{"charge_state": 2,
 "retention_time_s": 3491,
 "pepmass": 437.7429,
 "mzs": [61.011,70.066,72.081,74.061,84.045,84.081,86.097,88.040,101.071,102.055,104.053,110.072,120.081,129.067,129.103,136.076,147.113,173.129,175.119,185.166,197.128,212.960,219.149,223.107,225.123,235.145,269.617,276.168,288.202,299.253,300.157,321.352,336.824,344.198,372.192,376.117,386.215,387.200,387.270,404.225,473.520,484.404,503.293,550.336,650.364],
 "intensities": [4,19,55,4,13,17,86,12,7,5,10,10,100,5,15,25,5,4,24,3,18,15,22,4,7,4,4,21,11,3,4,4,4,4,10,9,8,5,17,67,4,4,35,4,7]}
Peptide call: [-17.0265]-QLFVQTR
Assignment confidence: confident
Alternative assignments: none close
Chemical formula: C40H63N11O11 | Monoisotopic mass: 873.4709 Da | Measured neutral mass: 873.471 Da
Fragment matches:
72.08 imm V
74.06 imm T
84.05 a1
86.10 imm L/I
101.07 imm Q
120.08 imm F
175.12 y1
197.13 a2
225.12 b2
276.17 y2
344.20 a3
372.19 b3
386.22 y3-H2O
387.20 y3-NH3
404.23 y3
503.29 y4
650.36 y5

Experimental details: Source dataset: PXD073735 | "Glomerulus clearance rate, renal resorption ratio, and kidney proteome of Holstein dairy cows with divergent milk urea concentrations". Taxonomy: Bos taurus. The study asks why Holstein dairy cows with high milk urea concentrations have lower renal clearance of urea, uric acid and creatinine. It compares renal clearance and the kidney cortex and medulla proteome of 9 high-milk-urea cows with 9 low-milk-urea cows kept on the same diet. The sample: strain: German Holstein; material: kidney cortex and medulla; medium: total mixed ration, 15% crude protein. Protease for the digest: trypsin. Instrument for these spectra: Q Exactive HF.